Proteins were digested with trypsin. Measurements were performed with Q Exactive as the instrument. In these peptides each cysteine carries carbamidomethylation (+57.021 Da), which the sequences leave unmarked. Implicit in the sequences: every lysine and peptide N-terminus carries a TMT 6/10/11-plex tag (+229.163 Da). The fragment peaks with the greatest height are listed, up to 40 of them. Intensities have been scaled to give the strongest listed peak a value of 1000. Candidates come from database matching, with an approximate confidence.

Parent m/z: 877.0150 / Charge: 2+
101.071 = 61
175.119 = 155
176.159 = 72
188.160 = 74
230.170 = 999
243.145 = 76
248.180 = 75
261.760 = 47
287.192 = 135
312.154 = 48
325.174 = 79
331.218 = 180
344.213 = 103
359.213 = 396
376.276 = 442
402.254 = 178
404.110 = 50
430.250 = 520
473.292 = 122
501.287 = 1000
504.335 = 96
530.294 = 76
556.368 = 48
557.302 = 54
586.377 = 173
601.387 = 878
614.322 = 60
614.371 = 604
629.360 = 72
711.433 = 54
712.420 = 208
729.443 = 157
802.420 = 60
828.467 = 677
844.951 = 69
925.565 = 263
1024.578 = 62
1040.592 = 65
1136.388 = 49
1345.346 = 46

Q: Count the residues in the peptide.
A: 12 residues long.

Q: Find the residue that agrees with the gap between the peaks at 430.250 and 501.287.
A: The separation is 71.037, consistent with alanine (A) at residue mass 71.037.

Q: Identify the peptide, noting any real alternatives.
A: EAAIVDPVQPQK (confidence 99%)

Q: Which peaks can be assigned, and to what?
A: immonium Q (101.071) | cleaved tag (230.170) | VDP internal (312.154) | a1 (331.218) | b1 (359.213) | y1 (376.276) | a2 (402.254) | b2 (430.250) | a3 (473.292) | b3 (501.287) | y2 (504.335) | a4 (586.377) | y3 (601.387) | b4 (614.371) | y4-H2O (711.433) | y4-NH3 (712.420) | y4 (729.443) | b6 (828.467) | y6 (925.565) | b8 (1024.578) | y7 (1040.592)

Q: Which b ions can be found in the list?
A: b1, b2, b3, b4, b6 and b8.